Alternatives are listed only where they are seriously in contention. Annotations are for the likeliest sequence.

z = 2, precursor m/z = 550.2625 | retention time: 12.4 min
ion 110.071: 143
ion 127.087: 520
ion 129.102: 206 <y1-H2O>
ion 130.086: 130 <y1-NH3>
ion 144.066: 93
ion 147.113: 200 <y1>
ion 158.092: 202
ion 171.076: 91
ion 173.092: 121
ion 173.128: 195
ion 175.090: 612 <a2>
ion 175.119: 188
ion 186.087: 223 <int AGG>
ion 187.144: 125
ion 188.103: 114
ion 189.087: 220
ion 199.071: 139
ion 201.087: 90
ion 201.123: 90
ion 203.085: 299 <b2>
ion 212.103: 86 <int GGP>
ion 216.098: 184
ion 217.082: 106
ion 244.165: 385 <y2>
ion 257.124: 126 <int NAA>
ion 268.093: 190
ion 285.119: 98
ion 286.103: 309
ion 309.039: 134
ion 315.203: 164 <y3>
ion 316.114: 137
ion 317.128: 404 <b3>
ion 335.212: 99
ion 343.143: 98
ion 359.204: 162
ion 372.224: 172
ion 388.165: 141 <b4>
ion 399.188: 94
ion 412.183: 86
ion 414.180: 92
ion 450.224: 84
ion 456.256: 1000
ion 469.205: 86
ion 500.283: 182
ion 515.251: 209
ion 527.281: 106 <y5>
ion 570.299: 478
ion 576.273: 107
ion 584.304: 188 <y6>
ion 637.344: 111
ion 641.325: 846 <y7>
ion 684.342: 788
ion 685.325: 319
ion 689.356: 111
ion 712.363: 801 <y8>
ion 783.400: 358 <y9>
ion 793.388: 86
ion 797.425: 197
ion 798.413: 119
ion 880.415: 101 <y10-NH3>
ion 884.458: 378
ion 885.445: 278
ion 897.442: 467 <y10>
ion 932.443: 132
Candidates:
  AMNAAGGPDAPK: 99%
Modifications: none
Formula: C45H74N14O16S
Error: -2.1 ppm
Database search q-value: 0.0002
Measured neutral mass: 1098.510 Da
Order taken from the database: A1-M2, P8-D9

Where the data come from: Digestion was done with trypsin. MS/MS on Orbitrap Exploris 480, fragmentation by HCD.